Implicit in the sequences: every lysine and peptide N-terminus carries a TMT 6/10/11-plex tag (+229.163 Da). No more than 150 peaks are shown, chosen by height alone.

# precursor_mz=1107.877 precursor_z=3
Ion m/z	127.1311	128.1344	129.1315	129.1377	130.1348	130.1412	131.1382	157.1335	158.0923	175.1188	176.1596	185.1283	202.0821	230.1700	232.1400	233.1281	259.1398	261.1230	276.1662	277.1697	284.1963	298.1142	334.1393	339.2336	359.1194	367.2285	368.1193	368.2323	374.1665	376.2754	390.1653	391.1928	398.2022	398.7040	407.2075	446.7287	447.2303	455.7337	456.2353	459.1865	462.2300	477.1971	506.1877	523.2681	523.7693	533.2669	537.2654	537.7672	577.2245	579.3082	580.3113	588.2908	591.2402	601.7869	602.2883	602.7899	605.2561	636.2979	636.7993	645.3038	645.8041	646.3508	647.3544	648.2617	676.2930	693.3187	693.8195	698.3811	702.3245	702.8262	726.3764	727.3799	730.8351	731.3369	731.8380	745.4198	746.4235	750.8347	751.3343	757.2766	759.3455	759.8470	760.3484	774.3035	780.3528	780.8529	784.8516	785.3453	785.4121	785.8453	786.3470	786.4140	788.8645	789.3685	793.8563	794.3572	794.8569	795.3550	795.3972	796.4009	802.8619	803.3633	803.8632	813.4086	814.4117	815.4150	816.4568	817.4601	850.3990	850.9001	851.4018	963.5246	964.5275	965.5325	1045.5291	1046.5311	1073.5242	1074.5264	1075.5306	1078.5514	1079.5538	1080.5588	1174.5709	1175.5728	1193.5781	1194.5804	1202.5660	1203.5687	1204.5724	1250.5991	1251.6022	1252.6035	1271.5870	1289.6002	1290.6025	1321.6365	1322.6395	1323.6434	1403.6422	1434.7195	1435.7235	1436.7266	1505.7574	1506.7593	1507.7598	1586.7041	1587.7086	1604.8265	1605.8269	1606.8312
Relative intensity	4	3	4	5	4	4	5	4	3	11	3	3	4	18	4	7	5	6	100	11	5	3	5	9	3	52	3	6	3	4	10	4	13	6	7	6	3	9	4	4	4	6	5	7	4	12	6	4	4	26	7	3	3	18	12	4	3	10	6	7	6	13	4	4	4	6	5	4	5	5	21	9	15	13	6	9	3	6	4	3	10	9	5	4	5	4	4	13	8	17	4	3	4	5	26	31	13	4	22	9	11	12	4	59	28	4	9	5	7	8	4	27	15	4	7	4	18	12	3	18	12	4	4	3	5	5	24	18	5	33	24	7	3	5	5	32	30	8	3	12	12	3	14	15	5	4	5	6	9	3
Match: HPDFSPYESNGGSIVAIAGDDFAVIAADTR
P(correct): 99%
Share of listed intensity explained: 92%
Bond coverage: 28 of 29
Measured neutral mass: 3320.609 Da
Assignments: 127.13 reporter, 128.13 reporter, 129.13 reporter, 129.14 reporter, 130.13 reporter, 130.14 reporter, 131.14 reporter, 157.13 AI-CO internal, 158.09 y1-NH3+, 175.12 y1+, 185.13 AI internal, 202.08 SN internal, 230.17 cleaved tag, 233.13 PY-CO internal, 259.14 y2-NH3+, 261.12 PY internal, 276.17 y2+, 277.17 y2+ iso1, 284.20 IVA internal, 334.14 DFA internal, 339.23 a1+, 359.12 AGDD internal, 367.23 b1+, 368.23 b1+ iso1, 374.17 y3-NH3+, 390.17 PYE internal, 391.19 y3+, 398.20 b5-H2O++, 398.70 b5-H2O++ iso1, 407.21 b5++, 446.73 b6-H2O++, 447.23 b6-H2O++ iso1, 455.73 b6++, 456.24 b6++ iso1, 462.23 y4+, 477.20 SPYE internal, 533.27 y5+, 537.27 b7++, 537.77 b7++ iso1, 579.31 b3+, 580.31 b3+ iso1, 588.29 y11-H2O++, 591.24 PYESN internal, 601.79 b8++, 602.29 b8++ iso1, 602.79 b8++ iso2, 636.30 b9-H2O++, 636.80 b9-H2O++ iso1, 645.30 b9++, 645.80 b9++ iso1, 646.35 y6+, 647.35 y6+ iso1, 648.26 PYESNG internal, 693.32 b10-H2O++, 693.82 b10-H2O++ iso1, 698.38 a4+, 702.32 b10++, 702.83 b10++ iso1, 726.38 b4+, 727.38 b4+ iso1, 730.84 b11++, 731.34 b11++ iso1, 731.84 b11++ iso2, 745.42 y7+, 746.42 y7+ iso1, 750.83 b12-NH3++, 751.33 b12-NH3++ iso1, 759.35 b12++, 759.85 b12++ iso1, 760.35 b12++ iso2, 785.41 a5+, 786.41 a5+ iso1, 793.86 b13-H2O++, 794.36 b13-H2O++ iso1, 794.86 b13-H2O++ iso2, 795.36 b13-H2O++ iso3, 795.40 b5-H2O+, 796.40 b5-H2O+ iso1, 802.86 b13++, 803.36 b13++ iso1, 803.86 b13++ iso2, 813.41 b5+, 814.41 b5+ iso1, 815.42 b5+ iso2, 816.46 y8+, 817.46 y8+ iso1, 850.40 b14-H2O++, 850.90 b14-H2O++ iso1, 851.40 b14-H2O++ iso2, 963.52 y9+, 964.53 y9+ iso1, 965.53 y9+ iso2, 1045.53 a7+, 1046.53 a7+ iso1, 1073.52 b7+, 1074.53 b7+ iso1, 1075.53 b7+ iso2, 1078.55 y10+, 1079.55 y10+ iso1, 1080.56 y10+ iso2, 1174.57 a8+, 1175.57 a8+ iso1, 1193.58 y11+, 1194.58 y11+ iso1, 1202.57 b8+, 1203.57 b8+ iso1, 1204.57 b8+ iso2, 1250.60 y12+, 1251.60 y12+ iso1, 1252.60 y12+ iso2, 1271.59 b9-H2O+, 1289.60 b9+, 1290.60 b9+ iso1, 1321.64 y13+, 1322.64 y13+ iso1, 1323.64 y13+ iso2, 1403.64 b10+, 1434.72 y14+, 1435.72 y14+ iso1, 1436.73 y14+ iso2, 1505.76 y15+, 1506.76 y15+ iso1, 1507.76 y15+ iso2, 1586.70 b13-H2O+, 1587.71 b13-H2O+ iso1, 1604.83 y16+, 1605.83 y16+ iso1, 1606.83 y16+ iso2

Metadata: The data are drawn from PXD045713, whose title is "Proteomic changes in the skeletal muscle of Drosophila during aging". Sample origin: Drosophila melanogaster. Sample details: run type: fraction series; strain: w1118; material: thorax (skeletal muscle), male; mixed conditions: age 1 week and 8 weeks; fraction: 12. Proteins were cut into peptides with trypsin. Mass spectrometer Orbitrap Fusion, fragmentation HCD.